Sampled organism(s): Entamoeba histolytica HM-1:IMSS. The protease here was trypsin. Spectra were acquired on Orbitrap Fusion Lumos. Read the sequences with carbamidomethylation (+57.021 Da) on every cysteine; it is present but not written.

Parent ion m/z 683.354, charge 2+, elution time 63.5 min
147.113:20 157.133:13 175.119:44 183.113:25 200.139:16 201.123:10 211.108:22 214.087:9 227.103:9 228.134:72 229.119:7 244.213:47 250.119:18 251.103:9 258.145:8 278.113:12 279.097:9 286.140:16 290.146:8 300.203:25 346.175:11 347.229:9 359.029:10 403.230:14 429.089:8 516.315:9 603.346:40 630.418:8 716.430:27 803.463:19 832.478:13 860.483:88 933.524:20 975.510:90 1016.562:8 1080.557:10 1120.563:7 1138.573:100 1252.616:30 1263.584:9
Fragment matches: 175.119 [y1] | 290.146 [y2] | 403.230 [y3] | 516.315 [y4] | 603.346 [y5] | 716.430 [y6] | 803.463 [y7] | 860.483 [y8] | 975.510 [y9] | 1138.573 [y10] | 1252.616 [y11] | 228.134 [b2] | 1120.563 [y10-H2O] | 211.108 [b2-NH3] | 200.139 [a2] | 183.113 [int. SL-H2O] | 201.123 [int. SL] | 229.119 [int. ID] | 250.119 [int. NY-CO] | 251.103 [int. YD-CO] | 258.145 [int. GSL] | 278.113 [int. NY] | 279.097 [int. YD]
Proposed peptides:
* INYDGSLSIIDR (favoured)
* INYDGSISIIDR (outside chance)
Precursor neutral mass: 1364.693 Da